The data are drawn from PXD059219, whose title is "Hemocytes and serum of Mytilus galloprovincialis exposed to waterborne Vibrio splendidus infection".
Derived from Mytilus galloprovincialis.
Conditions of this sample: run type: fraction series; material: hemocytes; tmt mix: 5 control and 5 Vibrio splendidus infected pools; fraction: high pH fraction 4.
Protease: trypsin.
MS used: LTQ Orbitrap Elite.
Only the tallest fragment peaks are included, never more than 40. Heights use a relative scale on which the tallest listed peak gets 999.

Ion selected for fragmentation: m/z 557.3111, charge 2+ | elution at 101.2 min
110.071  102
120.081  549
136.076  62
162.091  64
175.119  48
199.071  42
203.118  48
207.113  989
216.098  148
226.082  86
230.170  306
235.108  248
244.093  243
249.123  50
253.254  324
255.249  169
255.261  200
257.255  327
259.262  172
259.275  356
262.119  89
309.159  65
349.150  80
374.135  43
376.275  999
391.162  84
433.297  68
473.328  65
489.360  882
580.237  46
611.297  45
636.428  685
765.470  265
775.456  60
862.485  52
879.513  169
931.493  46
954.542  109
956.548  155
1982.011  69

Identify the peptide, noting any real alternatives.
SFNEFIK[TMT6plex] [0.99]

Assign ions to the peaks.
- 376.275: y1
- 207.113: a2
- 489.360: y2
- 636.428: y3
- 120.081: imm. F
- 230.170: whole tag
- 765.470: y4
- 235.108: b2
- 244.093: internal NE
- 879.513: y5
- 216.098: internal NE-CO
- 262.119: internal FN
- 226.082: internal NE-H2O
- 391.162: internal FNE
- 349.150: b3
- 862.485: y5-NH3

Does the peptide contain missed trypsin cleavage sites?
No missed cleavages.